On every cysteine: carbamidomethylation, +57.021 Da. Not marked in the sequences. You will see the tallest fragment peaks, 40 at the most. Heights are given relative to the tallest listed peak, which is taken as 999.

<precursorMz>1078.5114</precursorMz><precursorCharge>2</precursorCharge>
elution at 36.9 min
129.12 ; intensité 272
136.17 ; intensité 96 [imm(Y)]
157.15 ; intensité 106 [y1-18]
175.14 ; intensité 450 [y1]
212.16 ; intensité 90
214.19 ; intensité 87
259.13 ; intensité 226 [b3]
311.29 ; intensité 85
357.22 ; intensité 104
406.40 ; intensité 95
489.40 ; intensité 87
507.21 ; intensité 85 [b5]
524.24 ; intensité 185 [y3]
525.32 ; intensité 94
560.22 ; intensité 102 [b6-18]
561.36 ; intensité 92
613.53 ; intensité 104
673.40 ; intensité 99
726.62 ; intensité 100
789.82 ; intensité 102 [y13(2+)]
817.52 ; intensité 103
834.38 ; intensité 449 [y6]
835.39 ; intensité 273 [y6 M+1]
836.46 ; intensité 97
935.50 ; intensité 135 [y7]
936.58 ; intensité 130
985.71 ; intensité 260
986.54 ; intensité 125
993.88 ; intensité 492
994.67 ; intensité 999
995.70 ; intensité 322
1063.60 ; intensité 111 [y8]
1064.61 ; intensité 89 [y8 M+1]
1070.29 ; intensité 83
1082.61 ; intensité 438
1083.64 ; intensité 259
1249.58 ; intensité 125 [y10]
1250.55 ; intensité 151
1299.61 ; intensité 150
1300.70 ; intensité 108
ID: SGNFTASNQGEKTPNVWYR (prob. 99%)
Formula: C94H138N28O31
Matched intensity: 34%
Bond coverage: 9 of 18
Measured neutral mass: 2155.008 Da
Stretches of unproven order: S1-N3, F4-T5, S7-Q9, G10-E11, P14-V16, W17-Y18

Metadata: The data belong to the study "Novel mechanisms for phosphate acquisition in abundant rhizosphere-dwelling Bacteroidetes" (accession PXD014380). The origin of the sample is Flavobacterium sp. 316. Sample conditions: strain: DSM2064 (UW101); treatment: phosphate deplete; dose: 50 µM KH2PO4; medium: Minimal A medium with glucose. Proteolysis: trypsin. Note that the instrument was Orbitrap Fusion ETD. Fragments were measured at unit resolution, so match them within 0.5 m/z.